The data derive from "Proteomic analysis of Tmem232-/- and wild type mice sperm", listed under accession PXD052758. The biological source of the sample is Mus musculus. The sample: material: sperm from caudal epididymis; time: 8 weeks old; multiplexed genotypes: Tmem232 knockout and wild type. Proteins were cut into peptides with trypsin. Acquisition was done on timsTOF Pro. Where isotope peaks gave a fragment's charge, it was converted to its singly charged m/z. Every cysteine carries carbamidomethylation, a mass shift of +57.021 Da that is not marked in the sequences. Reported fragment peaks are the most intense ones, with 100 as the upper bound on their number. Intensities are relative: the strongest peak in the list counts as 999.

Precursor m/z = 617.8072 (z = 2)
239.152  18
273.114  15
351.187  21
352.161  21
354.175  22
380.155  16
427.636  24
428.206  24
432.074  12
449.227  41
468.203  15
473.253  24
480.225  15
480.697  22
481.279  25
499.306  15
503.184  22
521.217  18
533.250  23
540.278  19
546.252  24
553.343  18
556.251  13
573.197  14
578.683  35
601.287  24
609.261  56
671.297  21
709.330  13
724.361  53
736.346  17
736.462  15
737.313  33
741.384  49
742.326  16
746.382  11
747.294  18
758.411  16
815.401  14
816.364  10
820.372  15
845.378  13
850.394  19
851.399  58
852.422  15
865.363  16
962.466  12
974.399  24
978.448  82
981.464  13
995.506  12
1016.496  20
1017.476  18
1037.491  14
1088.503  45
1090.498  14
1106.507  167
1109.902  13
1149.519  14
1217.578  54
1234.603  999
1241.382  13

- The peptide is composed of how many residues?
  10 residues in total.

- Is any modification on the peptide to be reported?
  Negative.

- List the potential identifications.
  KQQIQDMTDK
How sure: almost certain, 99%
Competing matches: none

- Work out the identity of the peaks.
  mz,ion
1234.60,precursor
1106.51,y9
978.45,y8
609.26,y5
724.36,b6-NH3
741.38,b6
1088.50,b9
737.31,y6
481.28,b4-NH3
428.21,b7-NH3++
850.39,y7
239.15,b2-H2O

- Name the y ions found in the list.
  y5, y6, y7, y8 and y9.

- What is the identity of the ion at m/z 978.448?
  The peak at m/z 978.448 comes from y8, that is, the last 8 residues (QIQDMTDK), charge 1+.

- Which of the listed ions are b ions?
  b6 and b9.